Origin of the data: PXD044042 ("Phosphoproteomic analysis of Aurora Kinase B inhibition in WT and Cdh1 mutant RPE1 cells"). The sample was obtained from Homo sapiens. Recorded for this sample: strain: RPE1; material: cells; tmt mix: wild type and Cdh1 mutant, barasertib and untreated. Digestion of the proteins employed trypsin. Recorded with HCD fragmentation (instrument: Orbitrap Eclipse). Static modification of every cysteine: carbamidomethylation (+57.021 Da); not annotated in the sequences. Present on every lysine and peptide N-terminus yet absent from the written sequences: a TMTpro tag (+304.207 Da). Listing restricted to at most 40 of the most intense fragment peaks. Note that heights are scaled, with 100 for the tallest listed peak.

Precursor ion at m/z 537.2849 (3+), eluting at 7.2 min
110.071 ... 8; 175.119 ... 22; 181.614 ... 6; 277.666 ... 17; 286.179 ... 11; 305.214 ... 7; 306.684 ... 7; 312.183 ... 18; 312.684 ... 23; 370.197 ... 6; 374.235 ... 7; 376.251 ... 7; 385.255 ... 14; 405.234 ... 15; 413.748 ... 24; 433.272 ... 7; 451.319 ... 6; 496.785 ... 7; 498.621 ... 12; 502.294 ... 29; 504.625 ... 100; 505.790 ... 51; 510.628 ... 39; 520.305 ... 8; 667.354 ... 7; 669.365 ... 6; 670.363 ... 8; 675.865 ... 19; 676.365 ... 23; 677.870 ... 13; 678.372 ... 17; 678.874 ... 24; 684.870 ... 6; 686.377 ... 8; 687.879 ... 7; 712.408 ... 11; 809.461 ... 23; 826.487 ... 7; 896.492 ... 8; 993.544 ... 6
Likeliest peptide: QS[+79.9663]PSPSTRPIR
Conf.: very likely
Runners-up: none close
Theoretical neutral mass: 1608.8310 Da
Share of listed intensity explained: 53%
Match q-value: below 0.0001
Protein: Serine/arginine repetitive matrix protein 1 (SRRM1, Q8IYB3)
Protein positions: 712-722
Taxon: Homo sapiens
Residues whose order the peaks leave open: P3-S4, P5-R8, P9-I10
Peak labels:
110.071 ... 8 = ?; 175.119 ... 22 = y(1); 181.614 ... 6 = ?; 277.666 ... 17 = ?; 286.179 ... 11 = ?; 305.214 ... 7 = intact tag; 306.684 ... 7 = ?; 312.183 ... 18 = ?; 312.684 ... 23 = ?; 370.197 ... 6 = ?; 374.235 ... 7 = ?; 376.251 ... 7 = ?; 385.255 ... 14 = y(3); 405.234 ... 15 = y(7)-17^2; 413.748 ... 24 = y(7)^2; 433.272 ... 7 = b(1); 451.319 ... 6 = ?; 496.785 ... 7 = y(9)-18^2; 498.621 ... 12 = ?; 502.294 ... 29 = b(2)-98; 504.625 ... 100 = precursor-98^3; 505.790 ... 51 = y(9)^2; 510.628 ... 39 = ?; 520.305 ... 8 = ?; 667.354 ... 7 = ?; 669.365 ... 6 = ?; 670.363 ... 8 = ?; 675.865 ... 19 = ?; 676.365 ... 23 = ?; 677.870 ... 13 = ?; 678.372 ... 17 = ?; 678.874 ... 24 = ?; 684.870 ... 6 = ?; 686.377 ... 8 = b(4)-98; 687.879 ... 7 = ?; 712.408 ... 11 = y(6)-17; 809.461 ... 23 = y(7)-17; 826.487 ... 7 = y(7); 896.492 ... 8 = y(8)-17; 993.544 ... 6 = y(9)-17